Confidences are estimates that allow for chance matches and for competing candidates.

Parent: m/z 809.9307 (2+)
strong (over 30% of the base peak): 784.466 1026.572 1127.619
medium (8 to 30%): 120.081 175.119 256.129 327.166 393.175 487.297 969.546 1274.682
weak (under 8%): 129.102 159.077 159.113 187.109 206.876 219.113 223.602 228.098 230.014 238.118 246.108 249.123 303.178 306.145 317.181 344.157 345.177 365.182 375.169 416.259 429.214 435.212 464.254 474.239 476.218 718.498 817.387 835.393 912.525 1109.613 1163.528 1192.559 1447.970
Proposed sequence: VSSAFTGGQPTVALQR
Estimated probability: 0.99
PTMs: none; Elemental formula: C70H115N21O23; Calculated mass: 1617.8475 Da; Error: -0.4 ppm; Matched intensity: 91%; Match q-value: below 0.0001; Organism: Nitrososphaera viennensis; Stretches of unproven order: V1-S2, S3-A4, P10-V12
Peak labels: 120.081 -> imm F; 159.077 -> internal-SA; 159.113 -> a2; 175.119 -> y1; 187.109 -> b2; 219.113 -> internal-AF; 228.098 -> internal-SSA-H2O; 246.108 -> internal-SSA; 249.123 -> internal-FT; 256.129 -> b3-H2O; 303.178 -> y2; 306.145 -> internal-SAF; 317.181 -> a4; 327.166 -> b4-H2O; 344.157 -> internal-TGGQ; 345.177 -> b4; 393.175 -> internal-SSAF; 416.259 -> y3; 474.239 -> b5-H2O; 487.297 -> y4; 784.466 -> y7; 817.387 -> b9-H2O; 835.393 -> b9; 912.525 -> y8; 969.546 -> y9; 1026.572 -> y10; 1109.613 -> y11-H2O; 1127.619 -> y11; 1274.682 -> y12

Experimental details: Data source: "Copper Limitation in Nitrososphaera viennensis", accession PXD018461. Derived from Nitrososphaera viennensis EN76. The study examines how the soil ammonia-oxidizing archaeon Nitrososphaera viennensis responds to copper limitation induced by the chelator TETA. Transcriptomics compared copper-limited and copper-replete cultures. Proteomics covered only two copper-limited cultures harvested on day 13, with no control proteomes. Sample conditions: strain: EN76; material: cells; treatment: copper limitation (TETA chelator); time: 13 days; extract: TRIzol protein extract. Cleaved with trypsin. MS used: Q Exactive Plus. Charge deconvolution was applied to those fragments whose charge was readable.